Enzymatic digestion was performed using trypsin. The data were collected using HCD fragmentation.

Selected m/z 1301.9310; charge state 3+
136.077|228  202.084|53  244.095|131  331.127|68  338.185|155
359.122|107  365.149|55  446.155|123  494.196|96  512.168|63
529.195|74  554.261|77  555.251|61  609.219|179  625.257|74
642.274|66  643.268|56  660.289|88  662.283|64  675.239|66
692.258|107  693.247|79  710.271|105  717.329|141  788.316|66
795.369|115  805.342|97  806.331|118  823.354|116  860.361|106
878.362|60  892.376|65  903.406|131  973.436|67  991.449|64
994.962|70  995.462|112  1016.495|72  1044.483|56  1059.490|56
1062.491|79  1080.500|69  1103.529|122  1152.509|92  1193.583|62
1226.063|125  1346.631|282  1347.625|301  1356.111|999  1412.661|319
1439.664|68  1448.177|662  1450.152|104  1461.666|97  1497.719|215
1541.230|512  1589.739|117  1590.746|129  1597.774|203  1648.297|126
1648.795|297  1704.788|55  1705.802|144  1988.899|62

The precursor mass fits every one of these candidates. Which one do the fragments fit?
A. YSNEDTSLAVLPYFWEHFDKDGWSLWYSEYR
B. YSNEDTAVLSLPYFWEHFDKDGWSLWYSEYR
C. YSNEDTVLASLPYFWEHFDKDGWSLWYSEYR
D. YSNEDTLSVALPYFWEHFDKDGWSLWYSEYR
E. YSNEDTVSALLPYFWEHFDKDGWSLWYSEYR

D
Matched ions (b and y): 28 for A, 27 for B, 27 for C, 31 for D and 27 for E.

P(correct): 0.99
Fragment assignments:
ion	m/z
y20^2	1356.111
y22^2	1448.177
y24^2	1541.230
y21^2	1412.661
y20-NH3^2	1347.625
y26^2 M+1	1648.795
y10	1346.631
Y immonium	136.077
y23^2	1497.719
y25^2	1597.774
b5	609.219
y2	338.185
y27^2	1705.802
y5	717.329
internal-NE	244.095
y6	903.406
y12 M+1	1590.746
y26^2	1648.297
y18^2	1226.063
internal-SNED	446.155
y8	1103.529
b7-NH3	806.331
y12	1589.739
b7	823.354
y12^2	795.369
y15^2 M+1	995.462
internal-NED	359.122
b6-H2O	692.258
b6	710.271
y11	1461.666
b7-H2O	805.342
b4	494.196
y17^2	1152.509
b10-H2O	1062.491
b6-NH3	693.247
y4	554.261
y7	1016.495
y15^2	994.962
b10	1080.500
internal-SNE	331.127
y22-NH3^2	1439.664
b8-H2O	892.376
b9-H2O	991.449
b11	1193.583
y15	1988.899
y16^2	1059.490
y13	1704.788
b3	365.149
internal-SN	202.084